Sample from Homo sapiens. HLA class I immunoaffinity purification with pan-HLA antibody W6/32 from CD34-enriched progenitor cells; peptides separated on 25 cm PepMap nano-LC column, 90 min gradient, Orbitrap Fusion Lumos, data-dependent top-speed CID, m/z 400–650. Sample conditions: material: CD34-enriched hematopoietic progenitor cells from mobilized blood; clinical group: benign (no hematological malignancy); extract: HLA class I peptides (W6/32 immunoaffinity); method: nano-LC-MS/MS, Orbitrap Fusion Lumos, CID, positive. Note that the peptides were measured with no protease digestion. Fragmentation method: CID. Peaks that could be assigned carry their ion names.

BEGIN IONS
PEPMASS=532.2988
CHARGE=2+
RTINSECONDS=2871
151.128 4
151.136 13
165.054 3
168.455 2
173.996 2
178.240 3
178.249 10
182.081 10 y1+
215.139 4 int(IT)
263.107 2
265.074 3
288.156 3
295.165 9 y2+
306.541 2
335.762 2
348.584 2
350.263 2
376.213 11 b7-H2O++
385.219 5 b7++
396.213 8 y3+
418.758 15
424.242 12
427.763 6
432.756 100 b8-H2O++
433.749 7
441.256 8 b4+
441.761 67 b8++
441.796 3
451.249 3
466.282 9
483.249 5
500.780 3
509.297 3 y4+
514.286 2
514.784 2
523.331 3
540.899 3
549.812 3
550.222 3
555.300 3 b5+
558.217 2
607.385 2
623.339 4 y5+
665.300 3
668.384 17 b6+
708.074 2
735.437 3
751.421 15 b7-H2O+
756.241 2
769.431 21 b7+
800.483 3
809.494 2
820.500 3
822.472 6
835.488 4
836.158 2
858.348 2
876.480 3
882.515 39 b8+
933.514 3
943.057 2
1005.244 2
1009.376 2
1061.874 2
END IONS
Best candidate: NRGINITIY - 0.99
PTMs: none
Formula: C47H78N14O14
Theoretical neutral mass: 1062.5822 Da
Share of listed intensity explained: 64%
Bonds covered: 5 of 8
Source protein: EF-hand domain-containing protein 1 (EFHC1, Q5JVL4)
Measured neutral mass: 1062.583 Da